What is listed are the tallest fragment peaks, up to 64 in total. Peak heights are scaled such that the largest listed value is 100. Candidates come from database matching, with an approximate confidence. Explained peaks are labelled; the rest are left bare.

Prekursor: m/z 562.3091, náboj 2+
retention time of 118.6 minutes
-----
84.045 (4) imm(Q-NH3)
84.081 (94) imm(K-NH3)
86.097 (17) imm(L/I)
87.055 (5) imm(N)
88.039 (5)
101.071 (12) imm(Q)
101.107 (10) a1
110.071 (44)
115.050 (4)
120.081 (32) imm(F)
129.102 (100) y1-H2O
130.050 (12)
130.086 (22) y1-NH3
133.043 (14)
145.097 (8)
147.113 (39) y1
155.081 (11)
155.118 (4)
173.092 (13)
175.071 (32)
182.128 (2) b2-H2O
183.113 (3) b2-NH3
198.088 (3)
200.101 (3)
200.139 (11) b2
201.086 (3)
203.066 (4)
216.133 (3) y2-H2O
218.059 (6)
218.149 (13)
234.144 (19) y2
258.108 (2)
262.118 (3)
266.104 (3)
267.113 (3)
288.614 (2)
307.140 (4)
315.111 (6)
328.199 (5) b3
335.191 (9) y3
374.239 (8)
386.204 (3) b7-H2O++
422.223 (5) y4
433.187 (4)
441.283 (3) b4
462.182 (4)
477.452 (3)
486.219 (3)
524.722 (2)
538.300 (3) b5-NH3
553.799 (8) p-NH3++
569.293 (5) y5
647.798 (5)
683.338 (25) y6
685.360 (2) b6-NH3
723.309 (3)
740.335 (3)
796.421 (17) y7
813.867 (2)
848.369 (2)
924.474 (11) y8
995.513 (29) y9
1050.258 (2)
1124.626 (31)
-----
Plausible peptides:
#1 KAQINFSTSK	0.99
PTMs: none
Calculated monoisotopic mass: 1122.6033 Da
Protein match: Cadmium, zinc and cobalt-transporting ATPase (cadA, Q59465)
Organism: Helicobacter pylori
Observed mass: 1122.604 Da

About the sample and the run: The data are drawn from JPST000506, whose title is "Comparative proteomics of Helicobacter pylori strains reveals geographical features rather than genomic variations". The sample: organism: Helicobacter pylori. Protease used: trypsin.